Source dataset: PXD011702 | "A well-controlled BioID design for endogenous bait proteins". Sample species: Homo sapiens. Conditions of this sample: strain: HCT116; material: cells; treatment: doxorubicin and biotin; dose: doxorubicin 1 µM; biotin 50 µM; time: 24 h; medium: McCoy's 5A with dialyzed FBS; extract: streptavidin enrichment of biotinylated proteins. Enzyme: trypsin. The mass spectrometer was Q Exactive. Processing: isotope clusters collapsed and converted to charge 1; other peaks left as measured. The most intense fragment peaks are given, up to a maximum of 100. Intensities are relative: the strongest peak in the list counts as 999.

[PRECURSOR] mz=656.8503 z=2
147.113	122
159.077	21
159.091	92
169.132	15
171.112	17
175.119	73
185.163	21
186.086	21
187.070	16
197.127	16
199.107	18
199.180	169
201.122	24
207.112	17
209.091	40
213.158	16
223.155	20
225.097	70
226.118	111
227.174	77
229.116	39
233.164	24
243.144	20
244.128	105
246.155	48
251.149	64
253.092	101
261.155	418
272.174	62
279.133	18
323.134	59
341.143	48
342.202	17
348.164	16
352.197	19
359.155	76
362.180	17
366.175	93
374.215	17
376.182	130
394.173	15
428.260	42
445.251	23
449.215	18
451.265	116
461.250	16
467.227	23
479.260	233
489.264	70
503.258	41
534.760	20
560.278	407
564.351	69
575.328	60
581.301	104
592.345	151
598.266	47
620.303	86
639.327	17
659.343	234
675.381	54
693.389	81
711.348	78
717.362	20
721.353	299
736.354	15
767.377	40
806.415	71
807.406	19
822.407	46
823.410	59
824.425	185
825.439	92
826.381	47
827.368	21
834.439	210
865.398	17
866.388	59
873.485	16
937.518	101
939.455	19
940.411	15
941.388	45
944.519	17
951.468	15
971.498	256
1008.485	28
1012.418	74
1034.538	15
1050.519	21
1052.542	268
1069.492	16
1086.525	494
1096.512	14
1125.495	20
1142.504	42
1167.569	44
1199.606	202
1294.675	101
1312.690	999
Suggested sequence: ILDHLTMIDNK
Reliability: 0.99
PTMs: none | Elemental formula: C57H97N15O18S | Monoisotopic mass: 1311.6857 Da | Error: +0.3 ppm | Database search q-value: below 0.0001 | Protein: Cytoskeleton-associated protein 5 (CKAP5, Q14008) | Protein positions: 1775-1785 | Neutral mass: 1311.686 Da
Peak annotations:
m/z 147.113: y1
m/z 199.180: a2
m/z 201.122: internal LD-CO
m/z 223.155: internal HL-CO
m/z 225.097: internal DH-CO
m/z 227.174: b2
m/z 229.116: internal LD
m/z 243.144: y2-H2O
m/z 244.128: y2-NH3
m/z 251.149: internal HL
m/z 253.092: internal DH
m/z 261.155: y2
m/z 342.202: b3
m/z 352.197: internal HLT
m/z 359.155: y3-NH3
m/z 366.175: internal LDH
m/z 376.182: y3
m/z 451.265: a4
m/z 461.250: b4-H2O
m/z 467.227: internal DHLT
m/z 479.260: b4
m/z 489.264: y4
m/z 534.760: y9-H2O++
m/z 564.351: a5
m/z 592.345: b5
m/z 620.303: y5
m/z 675.381: b6-H2O
m/z 693.389: b6
m/z 721.353: y6
m/z 806.415: b7-H2O
m/z 824.425: b7
m/z 834.439: y7
m/z 937.518: b8
m/z 971.498: y8
m/z 1034.538: b9-H2O
m/z 1052.542: b9
m/z 1069.492: y9-NH3
m/z 1086.525: y9
m/z 1199.606: y10
m/z 1312.690: parent